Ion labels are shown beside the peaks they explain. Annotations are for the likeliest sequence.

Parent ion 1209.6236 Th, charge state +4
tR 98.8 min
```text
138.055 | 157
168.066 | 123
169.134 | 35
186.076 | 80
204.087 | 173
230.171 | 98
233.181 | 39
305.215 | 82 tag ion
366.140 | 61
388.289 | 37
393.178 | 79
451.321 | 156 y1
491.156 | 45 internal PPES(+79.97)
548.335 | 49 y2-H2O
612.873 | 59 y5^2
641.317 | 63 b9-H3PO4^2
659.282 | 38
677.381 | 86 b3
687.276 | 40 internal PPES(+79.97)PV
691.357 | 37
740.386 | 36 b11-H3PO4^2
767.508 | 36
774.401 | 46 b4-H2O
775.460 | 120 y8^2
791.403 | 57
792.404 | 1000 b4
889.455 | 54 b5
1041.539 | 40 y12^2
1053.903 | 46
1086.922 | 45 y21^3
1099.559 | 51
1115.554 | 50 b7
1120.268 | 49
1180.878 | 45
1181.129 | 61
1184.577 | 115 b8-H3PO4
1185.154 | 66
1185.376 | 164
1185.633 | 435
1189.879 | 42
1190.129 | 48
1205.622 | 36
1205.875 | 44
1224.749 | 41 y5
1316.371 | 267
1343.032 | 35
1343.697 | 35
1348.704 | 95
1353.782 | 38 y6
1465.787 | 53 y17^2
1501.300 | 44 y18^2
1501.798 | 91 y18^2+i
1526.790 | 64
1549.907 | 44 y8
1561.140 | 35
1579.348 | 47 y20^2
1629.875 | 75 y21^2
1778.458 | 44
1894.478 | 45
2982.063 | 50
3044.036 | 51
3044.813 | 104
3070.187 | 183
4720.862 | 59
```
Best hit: (+42.01)-SDK(+304.21)DPPES(+79.97)PVVTGVASTLK(+304.21)DENC(+57.02)EPVEK(+304.21)PEDK(+304.21)
Match probability: 99%
Competing matches: nothing close
Modifications: acetylation on the N-terminus, a TMTpro tag on K3, phosphorylation on S8, a TMTpro tag on K19, carbamidomethylation on C23, a TMTpro tag on K28 and a TMTpro tag on K32; Calculated mass: 4834.4618 Da; Error: +0.7 ppm; Bonds covered: 13 of 31; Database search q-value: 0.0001; Taxon: Mus musculus; Observed mass: 4834.465 Da; Order taken from the database: S1-K3, P6-E7, S8-V11, G13-V14, S16-D20, E21-E24, P25-V26, K28-D31

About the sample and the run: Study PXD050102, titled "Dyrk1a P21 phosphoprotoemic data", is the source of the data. Organism of origin: Mus musculus. Experimental condition: material: whole brain; time: postnatal day 21; extract: phosphopeptide immunoaffinity enrichment. Protein digestion was performed with trypsin. Fragmentation by HCD; spectra measured on Orbitrap Fusion.